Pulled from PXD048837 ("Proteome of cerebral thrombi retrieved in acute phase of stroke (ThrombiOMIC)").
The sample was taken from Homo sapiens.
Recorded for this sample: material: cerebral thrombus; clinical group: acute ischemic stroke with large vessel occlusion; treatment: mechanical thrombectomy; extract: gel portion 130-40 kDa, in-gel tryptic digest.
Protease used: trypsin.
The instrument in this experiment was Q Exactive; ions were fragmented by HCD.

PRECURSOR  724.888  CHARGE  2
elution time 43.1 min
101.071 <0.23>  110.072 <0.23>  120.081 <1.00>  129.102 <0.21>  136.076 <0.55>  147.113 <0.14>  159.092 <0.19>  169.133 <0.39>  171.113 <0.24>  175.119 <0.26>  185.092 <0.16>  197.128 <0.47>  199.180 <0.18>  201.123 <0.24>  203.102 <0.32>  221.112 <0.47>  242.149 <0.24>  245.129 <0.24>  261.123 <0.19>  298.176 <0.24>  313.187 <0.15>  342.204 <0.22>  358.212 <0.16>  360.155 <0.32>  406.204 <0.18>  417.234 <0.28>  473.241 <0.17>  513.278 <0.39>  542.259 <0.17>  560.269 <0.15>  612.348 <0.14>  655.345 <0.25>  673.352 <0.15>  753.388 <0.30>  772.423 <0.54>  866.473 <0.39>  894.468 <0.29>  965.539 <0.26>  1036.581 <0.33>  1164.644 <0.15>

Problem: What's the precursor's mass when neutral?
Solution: Taking the proton mass 1.00728 off the m/z and then multiplying by 2 gives 1447.761 Da.

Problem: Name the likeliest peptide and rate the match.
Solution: DPFLSLVPYPVTT 99%

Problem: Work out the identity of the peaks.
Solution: 120.081 (Imm-F); 136.076 (Imm-Y); 169.133 (internal VP-CO); 185.092 (a2); 197.128 (internal VP); 201.123 (internal LS); 203.102 (y2-H2O); 221.112 (y2); 245.129 (internal PF); 261.123 (internal PY); 298.176 (internal PVT); 358.212 (internal PFL); 360.155 (b3); 417.234 (y4); 473.241 (b4); 542.259 (b5-H2O); 560.269 (b5); 655.345 (b6-H2O); 673.352 (b6); 772.423 (b7)

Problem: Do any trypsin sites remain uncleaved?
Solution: There are none.

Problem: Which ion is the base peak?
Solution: It is Imm-F at m/z 120.081: the immonium ion of phenylalanine.